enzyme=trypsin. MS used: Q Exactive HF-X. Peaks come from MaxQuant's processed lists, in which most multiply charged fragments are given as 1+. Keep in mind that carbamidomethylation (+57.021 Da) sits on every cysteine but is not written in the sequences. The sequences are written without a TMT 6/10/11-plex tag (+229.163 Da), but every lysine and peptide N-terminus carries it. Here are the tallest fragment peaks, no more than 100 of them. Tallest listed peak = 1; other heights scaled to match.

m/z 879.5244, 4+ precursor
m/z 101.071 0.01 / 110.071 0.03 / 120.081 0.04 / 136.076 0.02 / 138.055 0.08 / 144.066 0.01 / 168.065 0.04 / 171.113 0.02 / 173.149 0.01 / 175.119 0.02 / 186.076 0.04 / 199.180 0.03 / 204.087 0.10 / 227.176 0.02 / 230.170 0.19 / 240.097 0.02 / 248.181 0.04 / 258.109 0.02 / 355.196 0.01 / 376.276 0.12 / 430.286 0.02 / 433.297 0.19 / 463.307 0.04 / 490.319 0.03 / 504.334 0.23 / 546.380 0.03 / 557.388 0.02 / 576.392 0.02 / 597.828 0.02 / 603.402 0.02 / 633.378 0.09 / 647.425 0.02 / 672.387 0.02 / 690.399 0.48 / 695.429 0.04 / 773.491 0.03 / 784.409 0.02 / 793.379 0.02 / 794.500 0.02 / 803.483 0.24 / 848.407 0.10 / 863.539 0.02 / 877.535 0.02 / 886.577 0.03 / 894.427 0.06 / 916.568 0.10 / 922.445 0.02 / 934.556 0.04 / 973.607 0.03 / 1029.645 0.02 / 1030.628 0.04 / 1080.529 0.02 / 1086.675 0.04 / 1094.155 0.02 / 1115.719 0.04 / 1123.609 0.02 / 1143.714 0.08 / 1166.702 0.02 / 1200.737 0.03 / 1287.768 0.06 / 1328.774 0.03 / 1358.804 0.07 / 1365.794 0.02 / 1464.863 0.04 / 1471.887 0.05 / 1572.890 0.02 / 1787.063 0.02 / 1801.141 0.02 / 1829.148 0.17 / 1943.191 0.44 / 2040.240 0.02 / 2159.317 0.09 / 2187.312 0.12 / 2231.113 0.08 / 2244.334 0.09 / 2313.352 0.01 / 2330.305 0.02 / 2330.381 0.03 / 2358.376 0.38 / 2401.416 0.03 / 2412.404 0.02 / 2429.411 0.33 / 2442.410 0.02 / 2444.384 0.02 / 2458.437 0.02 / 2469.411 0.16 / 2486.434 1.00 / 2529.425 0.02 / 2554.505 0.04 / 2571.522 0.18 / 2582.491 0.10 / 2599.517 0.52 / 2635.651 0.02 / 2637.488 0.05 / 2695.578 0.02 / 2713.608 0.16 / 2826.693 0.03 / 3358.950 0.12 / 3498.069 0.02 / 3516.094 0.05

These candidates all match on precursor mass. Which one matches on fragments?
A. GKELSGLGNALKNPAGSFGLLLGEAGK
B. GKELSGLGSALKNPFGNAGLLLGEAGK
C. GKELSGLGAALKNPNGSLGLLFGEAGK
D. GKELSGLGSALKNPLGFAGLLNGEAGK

B, i.e. GKELSGLGSALKNPFGNAGLLLGEAGK. b and y ions matched: 18 for A, 30 for B, 12 for C and 18 for D.

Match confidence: 99%
Matched peaks: 120.081 = immonium F | 171.113 = int. GL | 199.180 = int. LL-CO | 227.176 = int. LL | 230.170 = whole tag | 240.097 = int. GEA-H2O | 258.109 = int. GEA | 376.276 = y1 | 433.297 = y2 | 504.334 = y3 | 633.378 = y4 | 672.387 = y5-H2O | 690.399 = y5 | 773.491 = b3 | 803.483 = y6 | 886.577 = b4 | 916.568 = y7 | 973.607 = b5 | 1029.645 = y8 | 1030.628 = b6 | 1086.675 = y9 | 1094.155 = b15++ | 1115.719 = a7 | 1143.714 = b7 | 1200.737 = b8 | 1287.768 = b9 | 1328.774 = y12 | 1358.804 = b10 | 1471.887 = b11 | 1572.890 = y14 | 1801.141 = a12 | 1829.148 = b12 | 1943.191 = b13 | 2040.240 = b14 | 2159.317 = a15 | 2187.312 = b15 | 2244.334 = b16 | 2330.381 = a17 | 2358.376 = b17 | 2401.416 = a18 | 2412.404 = b18-NH3 | 2429.411 = b18 | 2458.437 = a19 | 2469.411 = b19-NH3 | 2486.434 = b19 | 2571.522 = a20 | 2582.491 = b20-NH3 | 2599.517 = b20 | 2695.578 = b21-NH3